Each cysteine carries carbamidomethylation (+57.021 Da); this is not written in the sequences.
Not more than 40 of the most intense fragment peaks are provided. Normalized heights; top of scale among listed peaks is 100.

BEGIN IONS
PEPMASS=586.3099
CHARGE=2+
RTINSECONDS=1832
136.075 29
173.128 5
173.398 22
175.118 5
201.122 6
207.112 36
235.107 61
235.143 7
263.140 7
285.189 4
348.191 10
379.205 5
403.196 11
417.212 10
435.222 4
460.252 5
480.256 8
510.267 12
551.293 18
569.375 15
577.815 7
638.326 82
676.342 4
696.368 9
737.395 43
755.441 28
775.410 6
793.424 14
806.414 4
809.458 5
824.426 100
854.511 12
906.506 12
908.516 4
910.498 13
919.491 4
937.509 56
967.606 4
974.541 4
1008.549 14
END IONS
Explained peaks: y1 175.118 | y3 379.205 | y4 480.256 | y5 551.293 | y6 638.326 | y7 737.395 | y8 824.426 | y9 937.509 | y10 1008.549 | b2 235.107 | b3 348.191 | b4 435.222 | y8-H2O 806.414 | y9-H2O 919.491 | y9-H2O++ 460.252 | b4-H2O 417.212 | a2 207.112 | int. LS-CO 173.128 | int. LS 201.122 | imm. Y 136.075
Best candidate: YALSVSATGFR (almost certain)
Chemical formula: C53H82N14O16 | Theoretical neutral mass: 1170.6033 Da | Mass error: +1.6 ppm | Cleavages seen: 9 of 10 | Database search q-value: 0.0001 | Taxon: Ferrimicrobium acidiphilum | Measured neutral mass: 1170.605 Da | Order not fixed by the main ion series: G9-F10

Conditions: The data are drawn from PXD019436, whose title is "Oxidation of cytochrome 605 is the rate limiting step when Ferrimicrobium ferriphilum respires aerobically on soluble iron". The origin of the sample is Ferrimicrobium acidiphilum DSM 19497. The sample: run type: fraction series; strain: DSM 19497; material: cells; fraction: basic reverse phase fraction 11. Enzyme: trypsin. Mass spectrometer: Orbitrap Fusion. Fragmentation method: HCD.